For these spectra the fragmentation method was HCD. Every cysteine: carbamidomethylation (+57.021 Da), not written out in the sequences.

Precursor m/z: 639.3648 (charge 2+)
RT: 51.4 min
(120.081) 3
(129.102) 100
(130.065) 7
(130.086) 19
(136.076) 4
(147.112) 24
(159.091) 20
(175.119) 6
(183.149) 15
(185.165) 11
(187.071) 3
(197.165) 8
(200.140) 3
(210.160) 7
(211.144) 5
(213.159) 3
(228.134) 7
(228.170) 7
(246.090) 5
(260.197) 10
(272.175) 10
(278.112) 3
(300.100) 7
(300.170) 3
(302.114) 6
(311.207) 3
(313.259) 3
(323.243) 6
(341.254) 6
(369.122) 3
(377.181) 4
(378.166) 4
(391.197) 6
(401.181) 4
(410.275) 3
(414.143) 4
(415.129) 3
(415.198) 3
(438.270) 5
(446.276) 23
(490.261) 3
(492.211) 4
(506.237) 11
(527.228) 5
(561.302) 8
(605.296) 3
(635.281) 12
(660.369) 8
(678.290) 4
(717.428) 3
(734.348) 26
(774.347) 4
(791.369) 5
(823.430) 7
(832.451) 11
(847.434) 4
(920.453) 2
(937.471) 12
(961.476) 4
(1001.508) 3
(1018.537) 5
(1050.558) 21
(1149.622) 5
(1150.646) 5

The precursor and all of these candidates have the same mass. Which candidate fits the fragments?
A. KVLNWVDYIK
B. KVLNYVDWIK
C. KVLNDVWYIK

Answer: B
b and y ions matched in the spectrum: 9 for A, 14 for B and 9 for C.

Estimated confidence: near certain, 99%
Fragment ions: y1 (147.112), y2 (260.197), y3 (446.276), y4 (561.302), y5 (660.369), y6 (823.430), y7 (937.471), y8 (1050.558), y9 (1149.622), b2 (228.170), b3 (341.254), b6 (717.428), b7 (832.451), b8 (1018.537), y1-H2O (129.102), y1-NH3 (130.086), y7-NH3 (920.453), b2-H2O (210.160), b2-NH3 (211.144), b3-H2O (323.243), b4-NH3 (438.270), b8-NH3 (1001.508), a3 (313.259), int(VL-CO) (185.165), int(LN-CO) (200.140), int(VL) (213.159), int(LN) (228.134), int(WI-CO) (272.175), int(NY) (278.112), int(WI) (300.170), int(DW) (302.114), int(NYV) (377.181), int(YVD) (378.166), int(LNY) (391.197), int(VDW) (401.181), int(DWI) (415.198), int(VLNY) (490.261), int(NYVD) (492.211), immonium Y (136.076), immonium W (159.091)